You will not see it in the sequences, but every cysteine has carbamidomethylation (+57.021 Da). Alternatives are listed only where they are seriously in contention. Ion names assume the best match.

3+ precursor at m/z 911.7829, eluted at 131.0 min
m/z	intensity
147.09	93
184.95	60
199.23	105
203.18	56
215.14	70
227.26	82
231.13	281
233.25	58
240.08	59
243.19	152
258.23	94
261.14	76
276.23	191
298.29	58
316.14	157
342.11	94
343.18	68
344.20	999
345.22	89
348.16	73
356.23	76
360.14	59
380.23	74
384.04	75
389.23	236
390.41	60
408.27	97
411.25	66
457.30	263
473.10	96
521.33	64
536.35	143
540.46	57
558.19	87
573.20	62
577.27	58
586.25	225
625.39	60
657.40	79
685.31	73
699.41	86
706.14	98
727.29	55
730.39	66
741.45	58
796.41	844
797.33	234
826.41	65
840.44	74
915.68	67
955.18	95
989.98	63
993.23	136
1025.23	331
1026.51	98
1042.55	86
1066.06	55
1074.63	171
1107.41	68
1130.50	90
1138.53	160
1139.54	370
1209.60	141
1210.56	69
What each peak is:
y1 147.09
y2 276.23
y3 389.23
y4 536.35
y5 699.41
y6 796.41
y9 1138.53
y10 1209.60
y12(2+) 730.39
y17(2+) 1025.23
y18(2+) 1074.63
y19(2+) 1139.54
b2 231.13
b3 344.20
b4 457.30
b5 586.25
b6 685.31
b12(2+) 706.14
y2-H2O 258.23
a2 203.18
a3 316.14
a5 558.19
y3 isotope 390.41
y6 isotope 797.33
y10 isotope 1210.56
Match: DDLLEVAM[Oxidation]ELEHIALNDPYFIEK
ID confidence: 0.99
Modifications: oxidation on M8 | Formula: C123H189N27O41S | Calculated monoisotopic mass: 2732.3255 Da | Neutral mass: 2732.327 Da | Order not fixed by the main ion series: A7-E11, L15-D17

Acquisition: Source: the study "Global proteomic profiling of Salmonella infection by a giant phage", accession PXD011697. The sample material stems from Salmonella phage SPN3US. Sample details: material: cells; medium: M9CA medium with glucose. Proteins were subjected to digestion with trypsin. Mass spectrometer used: Orbitrap Fusion Lumos. Fragments were measured at unit resolution, so match them within 0.5 m/z.